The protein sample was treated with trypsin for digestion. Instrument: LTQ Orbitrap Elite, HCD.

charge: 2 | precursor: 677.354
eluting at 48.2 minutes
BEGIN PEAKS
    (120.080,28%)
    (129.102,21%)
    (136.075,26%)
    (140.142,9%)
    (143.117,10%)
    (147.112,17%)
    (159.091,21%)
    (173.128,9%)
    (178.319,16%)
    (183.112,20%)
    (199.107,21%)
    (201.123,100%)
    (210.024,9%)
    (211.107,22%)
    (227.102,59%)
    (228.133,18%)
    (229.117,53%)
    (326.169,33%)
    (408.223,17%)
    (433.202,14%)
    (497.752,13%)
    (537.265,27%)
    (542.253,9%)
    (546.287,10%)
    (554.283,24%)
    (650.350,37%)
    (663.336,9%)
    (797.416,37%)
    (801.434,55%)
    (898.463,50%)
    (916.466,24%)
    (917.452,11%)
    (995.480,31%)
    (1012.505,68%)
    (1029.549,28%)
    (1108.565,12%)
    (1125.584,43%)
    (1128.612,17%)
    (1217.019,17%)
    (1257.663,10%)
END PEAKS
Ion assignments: 147.112 y_1 +K, 408.223 y_3 +NF, 537.265 y_4 +E, 650.350 y_5 +L, 797.416 y_6 +F, 898.463 y_7 +T, 1012.505 y_8 +N, 1125.584 y_9 +I, 229.117 b_2 +EV, 129.102 y_1-H2O, 995.480 y_8-NH3, 497.752 y_8-H2O^2, 1108.565 y_9-NH3, 211.107 b_2-H2O, 201.123 a_2, 228.133 internal-IN, 120.080 imm(F)
Potential peptides:
1) EVINTFLENFK (0.99)
PTMs: none
Calculated mass: 1352.6976 Da
Cleavages seen: 8 of 10
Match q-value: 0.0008